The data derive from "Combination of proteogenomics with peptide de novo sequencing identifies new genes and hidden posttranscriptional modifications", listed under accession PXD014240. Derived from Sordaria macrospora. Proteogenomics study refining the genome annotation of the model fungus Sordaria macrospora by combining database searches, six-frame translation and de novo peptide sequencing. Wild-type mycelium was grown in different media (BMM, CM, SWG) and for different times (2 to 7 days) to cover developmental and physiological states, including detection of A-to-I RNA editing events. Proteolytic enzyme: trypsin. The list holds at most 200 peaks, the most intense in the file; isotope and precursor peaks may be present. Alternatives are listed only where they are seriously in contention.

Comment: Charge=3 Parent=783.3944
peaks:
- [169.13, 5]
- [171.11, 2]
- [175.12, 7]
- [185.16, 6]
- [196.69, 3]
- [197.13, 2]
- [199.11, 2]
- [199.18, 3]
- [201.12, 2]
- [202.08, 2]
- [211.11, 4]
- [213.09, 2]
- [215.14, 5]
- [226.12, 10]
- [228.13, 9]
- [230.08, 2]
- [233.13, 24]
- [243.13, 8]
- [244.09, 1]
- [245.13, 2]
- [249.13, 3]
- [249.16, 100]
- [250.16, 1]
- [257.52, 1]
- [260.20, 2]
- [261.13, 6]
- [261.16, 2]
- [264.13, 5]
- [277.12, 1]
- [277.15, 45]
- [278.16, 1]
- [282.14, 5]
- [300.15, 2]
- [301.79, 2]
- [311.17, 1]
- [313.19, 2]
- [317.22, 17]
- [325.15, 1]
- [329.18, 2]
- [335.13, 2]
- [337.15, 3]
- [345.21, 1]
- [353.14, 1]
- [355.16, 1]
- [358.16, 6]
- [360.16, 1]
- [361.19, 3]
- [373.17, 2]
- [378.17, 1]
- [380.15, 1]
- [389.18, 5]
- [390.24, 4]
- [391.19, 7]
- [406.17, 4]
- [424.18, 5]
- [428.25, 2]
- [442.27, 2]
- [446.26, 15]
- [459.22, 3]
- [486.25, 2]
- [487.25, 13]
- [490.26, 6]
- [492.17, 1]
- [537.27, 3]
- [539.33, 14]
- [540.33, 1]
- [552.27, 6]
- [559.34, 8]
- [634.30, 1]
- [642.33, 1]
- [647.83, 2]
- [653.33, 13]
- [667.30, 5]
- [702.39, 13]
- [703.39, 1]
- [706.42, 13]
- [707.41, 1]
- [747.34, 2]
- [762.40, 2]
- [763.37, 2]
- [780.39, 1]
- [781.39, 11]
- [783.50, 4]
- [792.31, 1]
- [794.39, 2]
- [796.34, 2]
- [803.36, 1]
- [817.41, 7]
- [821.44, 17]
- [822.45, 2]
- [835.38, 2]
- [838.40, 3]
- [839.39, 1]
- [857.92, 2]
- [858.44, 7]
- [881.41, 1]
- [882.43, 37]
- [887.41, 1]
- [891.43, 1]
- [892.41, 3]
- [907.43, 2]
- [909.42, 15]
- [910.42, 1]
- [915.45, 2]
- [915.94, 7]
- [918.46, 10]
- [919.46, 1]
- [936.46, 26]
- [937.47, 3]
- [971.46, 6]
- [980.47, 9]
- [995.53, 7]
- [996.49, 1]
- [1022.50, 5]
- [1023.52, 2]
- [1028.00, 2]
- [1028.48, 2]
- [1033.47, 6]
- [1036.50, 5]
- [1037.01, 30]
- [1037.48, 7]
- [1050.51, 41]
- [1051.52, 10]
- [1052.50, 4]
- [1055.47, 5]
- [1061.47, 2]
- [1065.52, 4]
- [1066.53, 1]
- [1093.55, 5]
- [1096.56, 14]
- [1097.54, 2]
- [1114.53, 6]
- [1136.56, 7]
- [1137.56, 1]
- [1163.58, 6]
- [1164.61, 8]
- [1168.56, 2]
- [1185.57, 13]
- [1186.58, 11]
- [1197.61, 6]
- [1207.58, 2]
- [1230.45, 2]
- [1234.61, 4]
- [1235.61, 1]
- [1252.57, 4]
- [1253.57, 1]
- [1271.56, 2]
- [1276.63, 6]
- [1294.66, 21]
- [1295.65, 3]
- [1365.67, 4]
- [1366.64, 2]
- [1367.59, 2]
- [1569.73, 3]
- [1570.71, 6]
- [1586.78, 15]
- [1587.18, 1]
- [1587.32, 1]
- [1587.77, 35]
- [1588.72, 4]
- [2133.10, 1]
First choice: YLLEDKPN[-17.0265]GTALNDDFIEGLK (60%)
Marked peaks: 249.16 [a2+], 277.15 [b2+], 1050.51 [y9+], 936.46 [y8+], 317.22 [y3+], 821.44 [y7+], 1586.78 [y15+], 446.26 [y4+], 706.42 [y6+], 1185.57 [b11+], 1186.58 [b11+ iso1], 1051.52 [y9+ iso1], 918.46 [y8-H2O+], 228.13 [internal LN], 243.13 [internal LE], 559.34 [y5+], 1163.58 [y10+], 1114.53 [b10+], 358.16 [internal LED], 1033.47 [y9-NH3+], 971.46 [y18-NH3++], 215.14 [internal LE-CO], 1036.50 [y19++], 282.14 [internal IEG-H2O], 424.18 [internal PN[-17.0265]GTA], 1234.61 [y11+], 390.24 [b3+], 937.47 [y8+ iso1], 537.27 [internal PN[-17.0265]GTAL], 1569.73 [y15-NH3+], 428.25 [y4-H2O+], 1168.56 [b11-NH3+], 171.11 [internal GL], 486.25 [internal LEDK], 230.08 [internal ND], 1028.00 [y19-NH3++], 822.45 [y7+ iso1], 915.45 [y17++], 260.20 [y2+], 300.15 [internal IEG], 762.40 [b6+], 202.08 [internal ND-CO], 857.92 [y16++], 373.17 [internal EDK], 355.16 [internal EDK-H2O], 634.30 [b5+], 278.16 [b2+ iso1], 250.16 [a2+ iso1], 919.46 [y8-H2O+ iso1], 353.14 [internal PN[-17.0265]GT], 1235.61 [y11+ iso1]